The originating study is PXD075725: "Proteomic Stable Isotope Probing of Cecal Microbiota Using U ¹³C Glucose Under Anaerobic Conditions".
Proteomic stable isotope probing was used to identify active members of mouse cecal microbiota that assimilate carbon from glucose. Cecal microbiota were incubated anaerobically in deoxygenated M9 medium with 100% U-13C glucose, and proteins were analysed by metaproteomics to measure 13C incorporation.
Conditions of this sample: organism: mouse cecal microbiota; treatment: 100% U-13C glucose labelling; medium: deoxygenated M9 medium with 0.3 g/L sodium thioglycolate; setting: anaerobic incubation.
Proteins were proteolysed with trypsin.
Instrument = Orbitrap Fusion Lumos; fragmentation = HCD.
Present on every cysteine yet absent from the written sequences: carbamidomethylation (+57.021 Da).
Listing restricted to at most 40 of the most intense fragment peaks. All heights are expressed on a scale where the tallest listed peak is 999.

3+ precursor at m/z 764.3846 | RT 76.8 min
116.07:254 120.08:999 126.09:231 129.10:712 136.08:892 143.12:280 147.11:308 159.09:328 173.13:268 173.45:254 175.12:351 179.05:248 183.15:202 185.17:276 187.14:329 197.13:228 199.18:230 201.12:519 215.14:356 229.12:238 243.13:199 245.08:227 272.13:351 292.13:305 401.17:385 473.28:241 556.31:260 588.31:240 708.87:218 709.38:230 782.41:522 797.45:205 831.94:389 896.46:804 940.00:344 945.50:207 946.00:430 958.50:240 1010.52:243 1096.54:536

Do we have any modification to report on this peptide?
Yep: deamidation on N16.

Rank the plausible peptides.
VGDEVEVFIETLEDKN(+0.98)GQLR (0.98)

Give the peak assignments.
[(120.08, "imm F"), (129.10, "a2"), (175.12, "y1"), (187.14, "internal TL-28"), (197.13, "internal TL-18"), (201.12, "internal EV-28"), (215.14, "internal TL"), (229.12, "internal EV"), (243.13, "internal IE"), (245.08, "internal DE"), (272.13, "b3"), (401.17, "b4"), (473.28, "y4"), (588.31, "y5"), (708.87, "y12(2+)"), (709.38, "y12(2+) iso1"), (782.41, "y13(2+)"), (831.94, "y14(2+)"), (896.46, "y15(2+)"), (946.00, "y16(2+)"), (1010.52, "y17(2+)"), (1096.54, "y19(2+)")]

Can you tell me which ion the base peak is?
m/z 120.08 is imm F: the immonium ion of phenylalanine.

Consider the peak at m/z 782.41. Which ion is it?
The signal at m/z 782.41 corresponds to y13(2+), namely the last 13 residues (FIETLEDKNGQLR), charge 2+.

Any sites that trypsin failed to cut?
1 missed: after K15.

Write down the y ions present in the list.
y1, y4, y5, y12, y13, y14, y15, y16, y17 and y19.